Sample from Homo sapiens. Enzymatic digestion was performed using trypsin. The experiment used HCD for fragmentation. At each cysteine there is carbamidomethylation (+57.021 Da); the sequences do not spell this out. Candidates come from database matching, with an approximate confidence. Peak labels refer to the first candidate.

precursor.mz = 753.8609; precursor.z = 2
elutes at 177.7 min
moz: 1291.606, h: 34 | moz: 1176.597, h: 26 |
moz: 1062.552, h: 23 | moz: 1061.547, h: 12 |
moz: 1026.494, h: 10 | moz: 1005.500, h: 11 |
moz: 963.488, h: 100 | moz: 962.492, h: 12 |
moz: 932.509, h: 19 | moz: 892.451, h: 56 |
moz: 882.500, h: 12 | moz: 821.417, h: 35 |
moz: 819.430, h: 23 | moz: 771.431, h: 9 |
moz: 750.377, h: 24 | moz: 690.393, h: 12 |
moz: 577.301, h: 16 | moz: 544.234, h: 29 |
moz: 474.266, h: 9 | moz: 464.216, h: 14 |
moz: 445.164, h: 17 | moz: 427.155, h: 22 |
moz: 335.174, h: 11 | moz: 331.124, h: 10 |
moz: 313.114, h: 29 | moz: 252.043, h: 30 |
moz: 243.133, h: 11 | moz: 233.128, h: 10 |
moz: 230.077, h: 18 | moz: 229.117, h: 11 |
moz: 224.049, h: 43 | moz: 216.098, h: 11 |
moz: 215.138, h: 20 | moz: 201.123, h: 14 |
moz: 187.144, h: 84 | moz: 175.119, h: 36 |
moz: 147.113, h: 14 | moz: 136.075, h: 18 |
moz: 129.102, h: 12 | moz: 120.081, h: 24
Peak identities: imm. F (120.081), y(1) (175.119), int. TN (216.098), b(2) (230.077), b(3)-H2O (313.114), b(3) (331.124), b(4)-H2O (427.155), b(4) (445.164), y(4) (474.266), b(5) (544.234), y(6) (750.377), y(7) (821.417), y(8) (892.451), y(9) (963.488), y(10) (1062.552), y(11) (1176.597)
Proposed peptide: [Carbamyl]-DATNVAAAFEEAVR - 99%
Modified residues: carbamylation on the N-terminus
Elemental formula: C63H99N19O24
Calculated monoisotopic mass: 1505.7110 Da
Bond coverage: 9 of 13
Residues whose order the peaks leave open: D1-A2, F9-E10, E11-V13